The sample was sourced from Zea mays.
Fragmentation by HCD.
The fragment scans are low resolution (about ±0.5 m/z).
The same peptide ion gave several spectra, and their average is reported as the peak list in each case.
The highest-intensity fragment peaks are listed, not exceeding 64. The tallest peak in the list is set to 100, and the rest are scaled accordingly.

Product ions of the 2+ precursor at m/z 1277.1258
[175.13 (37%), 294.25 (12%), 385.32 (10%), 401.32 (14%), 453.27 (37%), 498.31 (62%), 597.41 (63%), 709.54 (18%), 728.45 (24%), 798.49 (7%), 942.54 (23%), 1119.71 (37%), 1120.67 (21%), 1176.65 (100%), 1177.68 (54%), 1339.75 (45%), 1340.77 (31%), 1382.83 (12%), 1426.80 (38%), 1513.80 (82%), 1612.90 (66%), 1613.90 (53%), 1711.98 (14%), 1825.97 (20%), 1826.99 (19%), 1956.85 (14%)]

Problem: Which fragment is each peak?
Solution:
mz,ion
175.13,y1
453.27,y3
1119.71,y10
1176.65,y11
1339.75,y12
1426.80,y13
1513.80,y14
1612.90,y15
1711.98,y16
1825.97,y17
1956.85,y18
498.31,b4
597.41,b5
728.45,b6
294.25,b3-H2O
1120.67,y10 isotope
1177.68,y11 isotope
1340.77,y12 isotope
1613.90,y15 isotope
1826.99,y17 isotope

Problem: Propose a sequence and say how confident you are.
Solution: DPVWVMNVVSSYGPNSLGVVYDR, 0.99

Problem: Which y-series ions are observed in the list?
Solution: y1, y3, y10, y11, y12, y13, y14, y15, y16, y17 and y18.

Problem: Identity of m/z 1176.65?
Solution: m/z 1176.65 is due to y11, that is, the last 11 residues (GPNSLGVVYDR), charge 1+.

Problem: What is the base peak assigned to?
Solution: Ion y11 is the peak at m/z 1176.65: the last 11 residues (GPNSLGVVYDR), charge 1+.